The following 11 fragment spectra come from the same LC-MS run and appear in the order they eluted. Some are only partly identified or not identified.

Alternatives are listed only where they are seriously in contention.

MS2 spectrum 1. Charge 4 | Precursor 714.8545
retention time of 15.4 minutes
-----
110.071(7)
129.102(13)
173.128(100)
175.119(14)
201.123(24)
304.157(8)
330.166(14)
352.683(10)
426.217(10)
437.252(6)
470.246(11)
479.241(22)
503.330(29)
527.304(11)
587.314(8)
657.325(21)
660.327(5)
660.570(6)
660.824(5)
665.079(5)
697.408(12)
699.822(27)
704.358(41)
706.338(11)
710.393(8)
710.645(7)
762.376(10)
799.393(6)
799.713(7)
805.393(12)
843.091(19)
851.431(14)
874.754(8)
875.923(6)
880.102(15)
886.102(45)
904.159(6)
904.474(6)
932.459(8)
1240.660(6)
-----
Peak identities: 110.071 (immonium H), 173.128 (a(2)), 175.119 (y(1)), 201.123 (b(2)), 304.157 (y(5)++), 330.166 (b(3)), 352.683 (y(6)++), 426.217 (y(7)++), 470.246 (y(4)), 699.822 (y(12)++), 704.358 (y(6)), 762.376 (y(20)+++), 805.393 (y(21)+++), 843.091 (y(22)+++), 851.431 (y(7)), 875.923 (y(15)++), 886.102 (y(23)+++), 932.459 (y(16)++)
Leading candidate: SIELENGHLLSKHPGNC(+47.98)KFPHGHTR
Est. probability: 85%
Next best: something else (confidence 15%)
Mass error: +0.1 ppm
Intensity explained: 63%

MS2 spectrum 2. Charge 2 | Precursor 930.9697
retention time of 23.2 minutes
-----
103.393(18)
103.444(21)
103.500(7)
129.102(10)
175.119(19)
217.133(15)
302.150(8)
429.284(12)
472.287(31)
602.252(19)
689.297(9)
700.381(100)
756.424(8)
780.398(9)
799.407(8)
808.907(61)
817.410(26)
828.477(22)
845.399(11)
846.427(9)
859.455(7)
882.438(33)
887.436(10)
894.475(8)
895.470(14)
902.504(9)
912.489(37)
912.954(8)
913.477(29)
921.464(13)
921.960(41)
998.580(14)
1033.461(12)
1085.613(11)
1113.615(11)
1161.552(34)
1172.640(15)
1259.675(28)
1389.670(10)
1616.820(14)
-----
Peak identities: 175.119 (y(1)), 217.133 (a(2)), 302.150 (b(3)), 472.287 (y(4)), 602.252 (b(7)), 700.381 (y(6)), 780.398 (y(16)++), 808.907 (y(17)++), 828.477 (y(7)), 882.438 (y(18)++), 921.960 (p-H2O++), 998.580 (y(9)), 1033.461 (b(12)), 1085.613 (y(10)), 1161.552 (b(13)), 1172.640 (y(11)), 1259.675 (y(12)), 1616.820 (y(17))
Leading candidate: PFGGGGESSSGLKPMPSIR
Est. probability: 99%
Mass error: +2.6 ppm
Intensity explained: 62%
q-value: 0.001

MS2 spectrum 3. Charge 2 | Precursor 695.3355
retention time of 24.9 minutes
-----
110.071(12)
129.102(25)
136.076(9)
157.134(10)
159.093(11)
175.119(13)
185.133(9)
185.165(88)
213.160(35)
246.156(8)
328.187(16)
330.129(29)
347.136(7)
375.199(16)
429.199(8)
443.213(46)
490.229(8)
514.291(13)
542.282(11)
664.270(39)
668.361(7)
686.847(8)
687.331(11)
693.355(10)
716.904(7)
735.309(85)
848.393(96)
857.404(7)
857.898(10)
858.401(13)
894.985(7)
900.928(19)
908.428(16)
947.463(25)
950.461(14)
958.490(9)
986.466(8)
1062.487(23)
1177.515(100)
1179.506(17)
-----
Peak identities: 175.119 (y(1)), 185.165 (a(2)), 213.160 (b(2)), 246.156 (y(2)), 328.187 (b(3)), 330.129 (int. VDD), 375.199 (y(3)), 429.199 (int. VDDV), 443.213 (b(4)), 490.229 (y(4)), 514.291 (a(5)), 542.282 (b(5)), 664.270 (y(5)), 735.309 (y(6)), 848.393 (y(7)), 947.463 (y(8)), 1062.487 (y(9)), 1177.515 (y(10))
Leading candidate: LVDDVLAC(+71.04)DEAR
Est. probability: 90%
Mass error: -3.0 ppm
Intensity explained: 73%
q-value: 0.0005

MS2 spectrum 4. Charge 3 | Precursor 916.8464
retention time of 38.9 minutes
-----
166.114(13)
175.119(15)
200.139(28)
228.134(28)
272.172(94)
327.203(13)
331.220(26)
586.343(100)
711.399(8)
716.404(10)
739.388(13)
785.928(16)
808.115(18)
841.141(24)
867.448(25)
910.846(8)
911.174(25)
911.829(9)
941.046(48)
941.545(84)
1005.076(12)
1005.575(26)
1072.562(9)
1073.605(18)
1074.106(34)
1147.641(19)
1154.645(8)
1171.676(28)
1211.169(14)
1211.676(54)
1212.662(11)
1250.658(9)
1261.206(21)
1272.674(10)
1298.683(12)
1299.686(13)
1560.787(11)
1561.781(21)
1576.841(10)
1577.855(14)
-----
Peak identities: 166.114 (y(2)++), 175.119 (y(1)), 200.139 (a(2)), 228.134 (b(2)), 327.203 (b(3)), 331.220 (y(2)), 586.343 (y(10)++), 711.399 (a(7)), 739.388 (b(7)), 867.448 (b(8)), 941.046 (y(17)++), 941.545 (y(17)++ isotope), 1005.076 (y(18)++), 1005.575 (y(18)++ isotope), 1073.605 (y(19)++), 1074.106 (y(19)++ isotope), 1154.645 (y(10)-NH3), 1171.676 (y(10)), 1211.169 (y(22)++), 1211.676 (y(22)++ isotope), 1576.841 (b(15)), 1577.855 (b(15) isotope)
Leading candidate: NLVGAFHQPSVVVIDPTTLVTLDRR via the M+1 peak
Est. probability: 90%
Intensity explained: 65%
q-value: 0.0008

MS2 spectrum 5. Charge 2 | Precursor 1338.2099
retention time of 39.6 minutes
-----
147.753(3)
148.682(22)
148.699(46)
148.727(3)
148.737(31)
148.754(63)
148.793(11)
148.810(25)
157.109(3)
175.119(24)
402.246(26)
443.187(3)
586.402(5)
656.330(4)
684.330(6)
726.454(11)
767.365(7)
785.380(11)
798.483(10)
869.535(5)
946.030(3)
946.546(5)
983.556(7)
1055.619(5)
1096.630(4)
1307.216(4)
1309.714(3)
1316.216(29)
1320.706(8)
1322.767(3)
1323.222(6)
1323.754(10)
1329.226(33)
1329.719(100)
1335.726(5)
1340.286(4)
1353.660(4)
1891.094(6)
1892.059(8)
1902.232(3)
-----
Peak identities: 157.109 (y(1)-H2O), 175.119 (y(1)), 402.246 (y(4)), 726.454 (b(6)), 983.556 (b(8)), 1096.630 (b(9)), 1329.226 (p-NH3++), 1329.719 (p-NH3++ isotope)
Leading candidate: RILLTEQEILLSTSSGTGLMEGAVR via the M+1 peak
Est. probability: 45%
Next best: something else (confidence 55%)

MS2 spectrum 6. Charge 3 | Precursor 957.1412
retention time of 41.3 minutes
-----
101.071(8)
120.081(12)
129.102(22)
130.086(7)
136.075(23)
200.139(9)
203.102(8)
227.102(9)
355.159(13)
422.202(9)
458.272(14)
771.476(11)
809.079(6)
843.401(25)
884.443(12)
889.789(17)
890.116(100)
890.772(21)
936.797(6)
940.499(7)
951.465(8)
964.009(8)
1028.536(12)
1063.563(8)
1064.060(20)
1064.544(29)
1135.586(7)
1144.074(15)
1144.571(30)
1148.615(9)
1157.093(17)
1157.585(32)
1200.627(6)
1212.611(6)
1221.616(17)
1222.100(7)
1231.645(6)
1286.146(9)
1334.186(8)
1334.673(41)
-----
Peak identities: 101.071 (immonium Q), 203.102 (b(2)), 951.465 (p-NH3+++), 964.009 (y(16)++), 1028.536 (y(17)++), 1064.060 (y(18)++), 1157.093 (y(19)++), 1157.585 (y(19)++ isotope), 1212.611 (y(10)), 1334.186 (y(22)++)
Leading candidate: TTPEQWAEQLEN(+0.98)TKAPWGEIRMPR
Est. probability: 30%
Next best: TTPEQWAEQ(+0.98)LENTKAPWGEIRMPR (confidence 20%); something else (confidence 50%)
Localization is not certain.

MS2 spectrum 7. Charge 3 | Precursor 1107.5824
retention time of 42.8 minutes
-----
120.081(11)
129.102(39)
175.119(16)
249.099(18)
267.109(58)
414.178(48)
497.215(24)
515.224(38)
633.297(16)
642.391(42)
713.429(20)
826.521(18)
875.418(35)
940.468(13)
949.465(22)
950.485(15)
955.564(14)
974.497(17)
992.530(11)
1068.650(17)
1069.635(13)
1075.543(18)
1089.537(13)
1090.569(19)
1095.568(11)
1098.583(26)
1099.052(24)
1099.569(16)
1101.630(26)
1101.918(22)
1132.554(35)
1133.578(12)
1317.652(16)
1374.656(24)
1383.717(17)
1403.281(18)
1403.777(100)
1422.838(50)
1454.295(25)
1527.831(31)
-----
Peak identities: 120.081 (immonium F), 175.119 (y(1)), 249.099 (b(2)-H2O), 267.109 (b(2)), 414.178 (b(3)), 497.215 (b(4)-H2O), 515.224 (b(4)), 642.391 (y(6)), 713.429 (y(7)), 826.521 (y(8)), 940.468 (b(17)-H2O++), 949.465 (b(17)++), 955.564 (y(9)), 1068.650 (y(10)), 1403.281 (y(27)++), 1403.777 (y(27)++ isotope), 1422.838 (y(14))
Leading candidate: EHFTPGAIQLNDVKMTDPSAVLELAPGSILR via the M+1 peak
Est. probability: 45%
Next best: EHFTPGAIQ(+0.98)LNDVKMTDPSAVLELAPGSILR (confidence 30%); EHFTPGAIQLN(+0.98)DVKMTDPSAVLELAPGSILR (confidence 10%); something else (confidence 15%)

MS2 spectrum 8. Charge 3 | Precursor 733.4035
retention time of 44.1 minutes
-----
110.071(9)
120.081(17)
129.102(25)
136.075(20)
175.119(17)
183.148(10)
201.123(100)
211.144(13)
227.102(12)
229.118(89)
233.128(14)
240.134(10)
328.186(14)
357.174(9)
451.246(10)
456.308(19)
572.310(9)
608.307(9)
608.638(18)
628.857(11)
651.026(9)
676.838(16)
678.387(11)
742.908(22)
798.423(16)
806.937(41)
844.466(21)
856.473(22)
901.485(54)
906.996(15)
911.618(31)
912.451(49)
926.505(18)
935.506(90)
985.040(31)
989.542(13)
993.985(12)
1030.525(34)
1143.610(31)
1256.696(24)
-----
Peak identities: 175.119 (y(1)), 201.123 (a(2)), 229.118 (b(2)), 328.186 (b(3)), 357.174 (int. VQE), 451.246 (y(9)++), 572.310 (y(11)++), 628.857 (y(12)++), 678.387 (y(13)++), 742.908 (y(14)++), 798.423 (y(15)-NH3++), 806.937 (y(15)++), 844.466 (y(8)), 856.473 (y(16)++), 901.485 (y(9)), 906.996 (y(17)++), 926.505 (y(18)-H2O++), 935.506 (y(18)++), 985.040 (y(19)++), 1030.525 (y(10)), 1143.610 (y(11)), 1256.696 (y(12))
Leading candidate: DLVGTVQEVLLEGPSKTNAAR via the M+1 peak
Est. probability: 99%
Intensity explained: 69%
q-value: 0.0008

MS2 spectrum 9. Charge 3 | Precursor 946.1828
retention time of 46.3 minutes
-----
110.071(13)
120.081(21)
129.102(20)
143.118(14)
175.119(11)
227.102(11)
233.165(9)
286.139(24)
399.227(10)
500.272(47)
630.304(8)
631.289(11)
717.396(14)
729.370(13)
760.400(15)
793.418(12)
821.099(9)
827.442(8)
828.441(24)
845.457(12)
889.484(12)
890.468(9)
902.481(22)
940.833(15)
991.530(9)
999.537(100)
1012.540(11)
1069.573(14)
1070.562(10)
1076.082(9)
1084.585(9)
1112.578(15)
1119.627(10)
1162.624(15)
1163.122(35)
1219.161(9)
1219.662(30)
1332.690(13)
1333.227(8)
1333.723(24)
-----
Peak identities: 120.081 (immonium F), 129.102 (y(1)-H2O), 143.118 (a(2)), 286.139 (b(3)), 399.227 (b(4)), 889.484 (y(24)+++), 1076.082 (y(19)++), 1163.122 (y(21)++), 1219.662 (y(22)++), 1333.723 (y(24)++)
Leading candidate: AVDIISSTLAEGDRVVIRN(+0.98)FGTFQVK
Est. probability: 20%
Next best: AVDIISSTLAEGDRVVIRNFGTFQ(+0.98)VK (confidence 15%); something else (confidence 65%)
Localization is not certain.

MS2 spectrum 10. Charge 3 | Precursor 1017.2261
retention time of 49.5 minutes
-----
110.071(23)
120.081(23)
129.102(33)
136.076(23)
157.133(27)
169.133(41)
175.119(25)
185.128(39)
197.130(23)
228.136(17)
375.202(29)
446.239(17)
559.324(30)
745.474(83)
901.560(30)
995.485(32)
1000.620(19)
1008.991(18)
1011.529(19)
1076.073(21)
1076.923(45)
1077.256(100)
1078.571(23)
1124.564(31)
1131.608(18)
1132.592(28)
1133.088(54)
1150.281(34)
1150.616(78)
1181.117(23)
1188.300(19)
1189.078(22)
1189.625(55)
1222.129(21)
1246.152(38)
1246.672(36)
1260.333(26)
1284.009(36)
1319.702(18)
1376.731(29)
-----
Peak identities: 120.081 (immonium F), 136.076 (immonium Y), 157.133 (a(2)), 169.133 (int. VP-CO), 175.119 (y(1)), 185.128 (b(2)), 197.130 (int. VP), 228.136 (int. IN), 375.202 (int. INF), 559.324 (b(5)), 745.474 (y(6)), 901.560 (y(8)), 1000.620 (y(9)), 1011.529 (p-NH3+++), 1076.073 (y(19)++), 1124.564 (y(20)-NH3++), 1133.088 (y(20)++), 1181.117 (y(21)-NH3++), 1189.625 (y(21)++), 1246.152 (y(22)++), 1319.702 (y(23)++), 1376.731 (y(24)++)
Leading candidate: ALINFLLNTQTVEN(+0.98)GYQEVGVPFVVKR
Est. probability: 60%
Next best: ALINFLLNTQTVENGYQ(+0.98)EVGVPFVVKR (confidence 10%); ALINFLLNTQ(+0.98)TVENGYQEVGVPFVVKR (confidence 5%); something else (confidence 25%)
Localization is not certain.

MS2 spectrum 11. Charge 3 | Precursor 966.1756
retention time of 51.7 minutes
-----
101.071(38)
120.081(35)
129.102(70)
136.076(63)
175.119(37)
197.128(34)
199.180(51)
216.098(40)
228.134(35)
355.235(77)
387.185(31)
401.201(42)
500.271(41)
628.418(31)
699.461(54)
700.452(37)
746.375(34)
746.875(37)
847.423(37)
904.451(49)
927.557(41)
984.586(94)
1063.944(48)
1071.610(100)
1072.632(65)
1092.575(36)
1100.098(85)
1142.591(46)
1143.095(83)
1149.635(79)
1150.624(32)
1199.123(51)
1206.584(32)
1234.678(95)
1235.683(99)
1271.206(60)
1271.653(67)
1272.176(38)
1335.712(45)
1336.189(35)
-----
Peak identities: 101.071 (immonium Q), 136.076 (immonium Y), 175.119 (y(1)), 199.180 (a(2)), 355.235 (b(3)), 628.418 (y(6)), 746.375 (b(13)++), 746.875 (b(13)++ isotope), 904.451 (b(16)-NH3++), 927.557 (y(9)), 984.586 (y(10)), 1071.610 (y(11)), 1234.678 (y(12)), 1235.683 (y(12) isotope)
Leading candidate: IIQIQADQHTDIDAVYSGDIAAIVGLR via the M+1 peak
Est. probability: 30%
Next best: IIQIQ(+0.98)ADQHTDIDAVYSGDIAAIVGLR (confidence 30%); IIQIQADQ(+0.98)HTDIDAVYSGDIAAIVGLR (confidence 20%); something else (confidence 20%)

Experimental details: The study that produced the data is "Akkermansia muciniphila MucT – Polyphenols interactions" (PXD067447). Sample: Akkermansia muciniphila ATCC BAA-835. The sample: strain: MucT (ATCC BAA-835); material: cells; medium: basal medium; treatment: vehicle control; time: 12 h. The digesting enzyme was trypsin. The instrument in this experiment was Orbitrap Exploris 480; ions were fragmented by HCD.